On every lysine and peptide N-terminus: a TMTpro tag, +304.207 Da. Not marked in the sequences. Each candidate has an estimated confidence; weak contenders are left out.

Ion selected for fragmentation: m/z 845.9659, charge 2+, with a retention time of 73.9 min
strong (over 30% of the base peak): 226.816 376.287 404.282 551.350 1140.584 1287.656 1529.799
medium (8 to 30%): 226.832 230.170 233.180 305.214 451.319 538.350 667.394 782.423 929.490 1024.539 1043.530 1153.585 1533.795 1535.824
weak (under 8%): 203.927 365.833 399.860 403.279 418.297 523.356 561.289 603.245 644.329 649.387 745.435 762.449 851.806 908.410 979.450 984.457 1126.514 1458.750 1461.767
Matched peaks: 305.21 cleaved tag, 376.29 a1, 404.28 b1, 451.32 y1, 523.36 a2, 538.35 y2, 551.35 b2, 644.33 y8++, 649.39 y3-H2O, 667.39 y3, 762.45 b4, 782.42 y4, 929.49 y5, 1024.54 b6, 1043.53 y6, 1140.58 y7, 1153.59 b7, 1287.66 y8
Top candidate: VFPNFDESK - firm
Formula: C66[13C]14H121N13[15N]4O22 | Explained intensity: 65% | Bonds covered: 8 of 8 | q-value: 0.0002 | Source protein: Metallopeptidase (Bd3547, Q6MHJ4) | Species: Bdellovibrio bacteriovorus | Order not shown by the fragments: none

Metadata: Organism of origin: Bdellovibrio bacteriovorus HD100. Conditions of this sample: strain: HD100 and K-12 MG1655; material: cell pellet; genotype: wild type; medium: Ca/HEPES buffer. Protein cleavage by trypsin. Acquired on Orbitrap Fusion Lumos.